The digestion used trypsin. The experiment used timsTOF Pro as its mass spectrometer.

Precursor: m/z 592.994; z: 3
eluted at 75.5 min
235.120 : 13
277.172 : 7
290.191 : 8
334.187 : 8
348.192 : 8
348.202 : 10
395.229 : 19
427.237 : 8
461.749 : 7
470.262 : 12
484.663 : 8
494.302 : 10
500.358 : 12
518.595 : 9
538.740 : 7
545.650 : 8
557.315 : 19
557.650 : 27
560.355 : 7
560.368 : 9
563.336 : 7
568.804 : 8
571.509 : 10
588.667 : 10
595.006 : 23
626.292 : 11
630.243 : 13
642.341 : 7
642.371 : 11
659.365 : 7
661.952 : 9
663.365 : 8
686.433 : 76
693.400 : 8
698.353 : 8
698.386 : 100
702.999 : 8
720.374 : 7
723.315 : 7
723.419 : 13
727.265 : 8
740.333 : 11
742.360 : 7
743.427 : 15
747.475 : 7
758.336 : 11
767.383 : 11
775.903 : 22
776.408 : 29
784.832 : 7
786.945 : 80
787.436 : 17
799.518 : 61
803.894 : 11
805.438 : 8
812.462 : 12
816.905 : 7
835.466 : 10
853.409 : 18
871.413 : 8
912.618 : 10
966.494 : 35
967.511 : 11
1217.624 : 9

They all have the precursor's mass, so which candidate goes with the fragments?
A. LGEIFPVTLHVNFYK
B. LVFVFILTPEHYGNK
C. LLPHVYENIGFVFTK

C - LLPHVYENIGFVFTK.

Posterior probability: 0.99
Peak identities: y3 (395.229); y4 (494.302); y6 (698.386); y10 (1217.624); y13^2+ (775.903); b5 (560.355); b6 (723.419); b8 (966.494); b10^2+ (568.804); b11^2+ (642.341); y13-17^2+ (767.383); PHV internal (334.187); VFT internal (348.192); LPH internal (348.202); PHVYE internal (626.292); PHVYEN internal (740.333); y13^2+ 13C (776.408)